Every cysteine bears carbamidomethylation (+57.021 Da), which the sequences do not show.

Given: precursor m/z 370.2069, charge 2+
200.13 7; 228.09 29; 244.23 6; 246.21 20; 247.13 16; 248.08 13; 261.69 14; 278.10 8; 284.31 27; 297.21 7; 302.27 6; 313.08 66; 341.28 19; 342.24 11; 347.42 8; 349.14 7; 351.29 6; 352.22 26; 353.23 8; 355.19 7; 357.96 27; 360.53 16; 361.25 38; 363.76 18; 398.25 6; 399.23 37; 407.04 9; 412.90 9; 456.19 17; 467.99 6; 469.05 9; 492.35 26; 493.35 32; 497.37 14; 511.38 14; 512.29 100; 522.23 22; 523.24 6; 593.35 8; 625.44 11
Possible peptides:
1. GGIIDEK[+8.0142] | 0.95
Chemical formula: C25[13C]6H54N6[15N]2O12 | Calculated mass: 738.4003 Da | Error: -1.4 ppm | Intensity explained: 48% | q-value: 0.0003 | Protein match: D-3-phosphoglycerate dehydrogenase (serA, A0A0H3KDB7) | Location: 235-241 | Species: Staphylococcus aureus | Order not shown by the fragments: E6-K7
Peaks accounted for: 200.13: a3; 228.09: b3; 284.31: y2; 313.08: y5++; 341.28: b4; 361.25: parent-H2O++; 399.23: y3; 456.19: b5; 512.29: y4; 625.44: y5

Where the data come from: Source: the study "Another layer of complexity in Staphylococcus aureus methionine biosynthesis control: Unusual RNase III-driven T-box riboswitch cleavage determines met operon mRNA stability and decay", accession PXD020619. Derived from Staphylococcus aureus subsp. aureus str. Newman. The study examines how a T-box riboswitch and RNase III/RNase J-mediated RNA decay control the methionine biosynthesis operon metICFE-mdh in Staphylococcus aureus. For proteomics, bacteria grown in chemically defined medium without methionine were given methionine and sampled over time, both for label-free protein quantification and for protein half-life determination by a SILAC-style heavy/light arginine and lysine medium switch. Enzymatic digestion was performed using trypsin. Frag. method: CID. Fragment masses are of low resolution, good to about 0.5 m/z.